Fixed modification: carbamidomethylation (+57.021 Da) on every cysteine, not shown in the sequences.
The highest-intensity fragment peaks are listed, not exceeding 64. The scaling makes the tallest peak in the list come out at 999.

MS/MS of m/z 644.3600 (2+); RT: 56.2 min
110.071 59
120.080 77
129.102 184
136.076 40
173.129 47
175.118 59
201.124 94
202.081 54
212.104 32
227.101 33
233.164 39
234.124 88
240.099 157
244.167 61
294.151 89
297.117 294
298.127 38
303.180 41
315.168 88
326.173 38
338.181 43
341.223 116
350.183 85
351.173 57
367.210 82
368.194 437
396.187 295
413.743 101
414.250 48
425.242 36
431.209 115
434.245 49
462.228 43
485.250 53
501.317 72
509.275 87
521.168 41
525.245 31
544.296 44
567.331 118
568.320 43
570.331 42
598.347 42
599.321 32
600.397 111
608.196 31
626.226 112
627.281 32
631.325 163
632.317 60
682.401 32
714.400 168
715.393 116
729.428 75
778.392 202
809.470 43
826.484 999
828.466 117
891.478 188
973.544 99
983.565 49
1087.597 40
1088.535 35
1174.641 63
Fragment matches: 175.118 is y1 +R, 303.180 is y3 +GA, 501.317 is y5 +VV, 729.428 is y7 +EV, 826.484 is y8 +P, 413.743 is y8^2, 973.544 is y9 +F, 1087.597 is y10 +N, 544.296 is y10^2, 1174.641 is y11 +S, 201.124 is b2 +LS, 315.168 is b3 +N, 462.228 is b4 +F, 173.129 is a2, 326.173 is int. PEV, 425.242 is int. PEVV, 120.080 is immonium F
Candidate: LSNFPEVVVGAR
Certainty: near certain
PTMs: none
Calculated monoisotopic mass: 1286.6983 Da
Mass error: +5.6 ppm
Share of listed intensity explained: 31%
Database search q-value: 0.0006
Measured neutral mass: 1286.705 Da
Order taken from the database: E6-V7, G10-A11

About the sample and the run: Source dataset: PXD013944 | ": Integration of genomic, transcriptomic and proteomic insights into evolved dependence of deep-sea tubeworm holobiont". The digestion used trypsin. The instrument used was LTQ Orbitrap.